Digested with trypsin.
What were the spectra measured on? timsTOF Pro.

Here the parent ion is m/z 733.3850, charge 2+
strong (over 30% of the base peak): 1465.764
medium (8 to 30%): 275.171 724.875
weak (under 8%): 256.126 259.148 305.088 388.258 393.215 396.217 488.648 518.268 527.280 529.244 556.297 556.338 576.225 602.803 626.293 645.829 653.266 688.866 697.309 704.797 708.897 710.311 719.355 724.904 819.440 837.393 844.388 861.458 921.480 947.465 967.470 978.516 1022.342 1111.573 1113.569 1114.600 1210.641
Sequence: APSVHLSQEEIQK [very likely, 90%]
Mods: none | Formula: C63H104N18O22 | Theoretical neutral mass: 1464.7573 Da | Precursor mass error: -1.2 ppm | Intensity explained: 53% | Bond coverage: 4 of 12 | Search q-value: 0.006
Annotation:
ion	m/z
y2	275.171
y3	388.258
y9	1111.573
y9++	556.297
y10	1210.641
b3	256.126
y7-NH3	844.388
y12-H2O++	688.866
precursor-NH3++	724.875
precursor	1465.764